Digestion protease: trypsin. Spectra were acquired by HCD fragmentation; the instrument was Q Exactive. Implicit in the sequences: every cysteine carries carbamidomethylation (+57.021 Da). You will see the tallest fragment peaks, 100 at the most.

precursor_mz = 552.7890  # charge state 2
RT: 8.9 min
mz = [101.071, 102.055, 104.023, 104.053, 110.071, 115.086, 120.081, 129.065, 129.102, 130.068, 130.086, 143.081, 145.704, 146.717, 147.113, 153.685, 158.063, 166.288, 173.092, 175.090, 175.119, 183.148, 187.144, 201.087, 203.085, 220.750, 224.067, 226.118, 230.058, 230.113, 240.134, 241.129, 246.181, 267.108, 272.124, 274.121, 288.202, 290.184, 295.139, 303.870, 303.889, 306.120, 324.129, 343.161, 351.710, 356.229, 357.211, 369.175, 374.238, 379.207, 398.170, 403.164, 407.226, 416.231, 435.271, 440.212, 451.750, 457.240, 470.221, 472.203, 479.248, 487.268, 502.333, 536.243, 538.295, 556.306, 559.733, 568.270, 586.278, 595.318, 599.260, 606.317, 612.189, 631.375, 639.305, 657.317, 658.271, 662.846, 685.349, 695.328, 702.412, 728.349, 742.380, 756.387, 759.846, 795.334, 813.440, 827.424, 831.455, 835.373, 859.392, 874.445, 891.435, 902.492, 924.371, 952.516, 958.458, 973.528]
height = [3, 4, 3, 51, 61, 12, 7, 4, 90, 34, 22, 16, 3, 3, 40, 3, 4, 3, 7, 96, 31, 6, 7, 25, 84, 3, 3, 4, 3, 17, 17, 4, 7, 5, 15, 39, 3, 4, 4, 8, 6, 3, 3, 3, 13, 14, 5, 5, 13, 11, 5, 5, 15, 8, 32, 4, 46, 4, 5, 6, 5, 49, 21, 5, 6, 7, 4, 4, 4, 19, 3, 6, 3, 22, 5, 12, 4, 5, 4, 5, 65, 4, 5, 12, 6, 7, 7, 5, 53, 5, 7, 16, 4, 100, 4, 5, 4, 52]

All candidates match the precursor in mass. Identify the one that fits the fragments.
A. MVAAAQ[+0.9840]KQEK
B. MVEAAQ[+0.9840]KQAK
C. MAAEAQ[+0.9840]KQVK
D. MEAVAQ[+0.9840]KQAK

(C)
b and y ions with a match: 4 for A, 4 for B, 18 for C and 4 for D.

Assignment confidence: secure
Identified fragments: 902.49: y8 | 175.09: a2 | 129.10: y1-H2O | 203.09: b2 | 702.41: y6 | 831.46: y7 | 973.53: y9 | 104.05: immonium M | 487.27: y9++ | 451.75: y8++ | 147.11: y1 | 274.12: b3 | 201.09: internal AE | 130.09: y1-NH3 | 631.38: y5 | 502.33: y4 | 143.08: internal AA | 407.23: y7-H2O++ | 272.12: internal AAE | 356.23: y3-H2O | 351.71: y6++ | 374.24: y3 | 115.09: internal AA-CO | 416.23: y7++ | 859.39: b8 | 173.09: internal AE-CO | 246.18: y2 | 813.44: y7-H2O | 403.16: b4 | 357.21: y3-NH3 | 958.46: b9 | 102.06: immonium E | 457.24: internal AQ[+0.9840]KQ | 101.07: immonium Q | 343.16: internal AAEA